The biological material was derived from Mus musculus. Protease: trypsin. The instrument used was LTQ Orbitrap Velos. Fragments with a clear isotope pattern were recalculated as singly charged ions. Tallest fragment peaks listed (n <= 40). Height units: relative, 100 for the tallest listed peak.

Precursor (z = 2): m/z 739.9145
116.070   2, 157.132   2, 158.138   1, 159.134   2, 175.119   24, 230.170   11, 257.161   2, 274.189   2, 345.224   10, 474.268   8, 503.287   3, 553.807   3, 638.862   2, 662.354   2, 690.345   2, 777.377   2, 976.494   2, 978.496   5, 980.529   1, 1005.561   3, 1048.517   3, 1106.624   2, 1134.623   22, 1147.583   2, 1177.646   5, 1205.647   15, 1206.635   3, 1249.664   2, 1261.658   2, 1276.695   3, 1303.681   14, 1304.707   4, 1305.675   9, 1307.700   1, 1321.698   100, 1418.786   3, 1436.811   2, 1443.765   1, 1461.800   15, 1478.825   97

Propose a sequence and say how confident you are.
(+229.16)-DK(+229.16)SSEEAVR
Confidence in the match: 0.99
Close rivals: n/a

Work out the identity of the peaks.
m/z 175.119: y1
m/z 274.189: y2
m/z 345.224: y3
m/z 474.268: y4
m/z 690.345: y6
m/z 777.377: y7
m/z 1005.561: b5
m/z 503.287: b5++
m/z 1134.623: b6
m/z 1205.647: b7
m/z 1304.707: b8
m/z 257.161: y2-NH3
m/z 1177.646: a7
m/z 1478.825: precursor
m/z 230.170: whole tag

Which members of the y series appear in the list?
y1, y2, y3, y4, y6 and y7.

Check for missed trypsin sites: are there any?
Missed cleavage count: 1; located after K2.

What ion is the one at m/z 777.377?
m/z 777.377 is labelled y7, which refers to the last 7 residues (SSEEAVR), charge 1+.